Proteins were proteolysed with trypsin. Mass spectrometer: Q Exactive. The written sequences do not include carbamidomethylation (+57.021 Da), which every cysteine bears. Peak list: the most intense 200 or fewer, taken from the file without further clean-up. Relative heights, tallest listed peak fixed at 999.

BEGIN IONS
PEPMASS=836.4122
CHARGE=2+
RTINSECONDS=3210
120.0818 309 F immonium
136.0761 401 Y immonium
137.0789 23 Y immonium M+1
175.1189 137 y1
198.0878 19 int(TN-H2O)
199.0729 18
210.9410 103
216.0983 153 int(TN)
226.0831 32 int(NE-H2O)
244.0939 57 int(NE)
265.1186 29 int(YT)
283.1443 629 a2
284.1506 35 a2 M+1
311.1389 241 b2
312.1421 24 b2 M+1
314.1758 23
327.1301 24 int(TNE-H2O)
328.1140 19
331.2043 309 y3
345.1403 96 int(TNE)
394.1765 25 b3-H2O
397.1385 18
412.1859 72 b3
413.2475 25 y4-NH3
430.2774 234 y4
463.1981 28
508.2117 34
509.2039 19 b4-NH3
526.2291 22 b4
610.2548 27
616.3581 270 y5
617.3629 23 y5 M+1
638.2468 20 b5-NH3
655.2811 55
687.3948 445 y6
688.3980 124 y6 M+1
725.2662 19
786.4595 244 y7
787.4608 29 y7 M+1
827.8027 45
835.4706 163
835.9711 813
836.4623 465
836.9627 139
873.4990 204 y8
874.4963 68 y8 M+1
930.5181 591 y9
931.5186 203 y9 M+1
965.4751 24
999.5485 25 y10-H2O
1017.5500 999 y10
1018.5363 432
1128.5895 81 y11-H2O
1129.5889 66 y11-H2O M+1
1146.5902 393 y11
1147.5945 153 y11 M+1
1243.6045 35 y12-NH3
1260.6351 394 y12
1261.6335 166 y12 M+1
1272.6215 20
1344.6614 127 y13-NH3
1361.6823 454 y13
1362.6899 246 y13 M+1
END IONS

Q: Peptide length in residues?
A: Its length is 15 residues.

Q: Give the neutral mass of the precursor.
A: With 1.00728 as the proton mass, (m/z − 1.00728) × 2 = 1670.810 Da.

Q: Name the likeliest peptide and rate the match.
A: FYTNESGSVAWVGVR
ID confidence: very strong, 99%

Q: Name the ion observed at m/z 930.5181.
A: Identity of m/z 930.5181: y9 - the last 9 residues (GSVAWVGVR), charge 1+.